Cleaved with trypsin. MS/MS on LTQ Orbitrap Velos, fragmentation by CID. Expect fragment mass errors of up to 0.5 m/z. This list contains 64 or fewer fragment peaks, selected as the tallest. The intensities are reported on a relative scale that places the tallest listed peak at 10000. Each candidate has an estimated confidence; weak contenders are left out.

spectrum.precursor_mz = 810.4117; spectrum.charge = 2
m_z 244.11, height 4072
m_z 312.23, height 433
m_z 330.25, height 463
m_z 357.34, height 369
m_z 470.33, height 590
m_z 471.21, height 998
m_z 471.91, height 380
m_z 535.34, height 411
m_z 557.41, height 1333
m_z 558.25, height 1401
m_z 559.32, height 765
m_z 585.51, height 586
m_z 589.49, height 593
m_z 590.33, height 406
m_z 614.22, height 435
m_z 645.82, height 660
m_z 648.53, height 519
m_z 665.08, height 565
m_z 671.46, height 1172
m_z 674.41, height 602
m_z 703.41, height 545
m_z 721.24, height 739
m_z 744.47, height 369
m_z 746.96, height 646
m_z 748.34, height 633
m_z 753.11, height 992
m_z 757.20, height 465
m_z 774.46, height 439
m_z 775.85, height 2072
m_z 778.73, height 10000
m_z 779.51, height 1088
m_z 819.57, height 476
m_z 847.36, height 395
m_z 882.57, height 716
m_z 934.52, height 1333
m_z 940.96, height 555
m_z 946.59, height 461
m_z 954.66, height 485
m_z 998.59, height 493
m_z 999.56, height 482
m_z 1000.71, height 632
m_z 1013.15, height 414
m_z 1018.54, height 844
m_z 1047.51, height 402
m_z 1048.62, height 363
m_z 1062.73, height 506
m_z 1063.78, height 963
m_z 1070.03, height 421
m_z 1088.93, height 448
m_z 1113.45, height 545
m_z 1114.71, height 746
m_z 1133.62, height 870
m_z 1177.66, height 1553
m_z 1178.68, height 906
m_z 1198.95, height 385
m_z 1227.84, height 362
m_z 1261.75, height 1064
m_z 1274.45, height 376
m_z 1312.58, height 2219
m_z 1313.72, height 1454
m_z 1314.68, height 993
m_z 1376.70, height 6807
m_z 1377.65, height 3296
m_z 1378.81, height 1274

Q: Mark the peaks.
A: 244.11 y2 +PK; 558.25 y5 +AQD; 671.46 y6 +I; 946.59 y8 +M[Oxidation]K; 1177.66 y10 +C[Carbamidomethyl]A; 589.49 y10++; 753.11 y13++ +TII; 330.25 b3 +DTI; 674.41 b6 +IC[Carbamidomethyl]A; 1062.73 b9 +M[Oxidation]KI; 1133.62 b10 +A; 1261.75 b11 +Q; 1376.70 b12 +D; 470.33 y4-NH3; 312.23 b3-H2O; 1178.68 y10 isotope; 1377.65 b12 isotope

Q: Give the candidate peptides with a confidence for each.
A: {"DTIIC[Carbamidomethyl]AM[Oxidation]KIAQDPK": 0.99}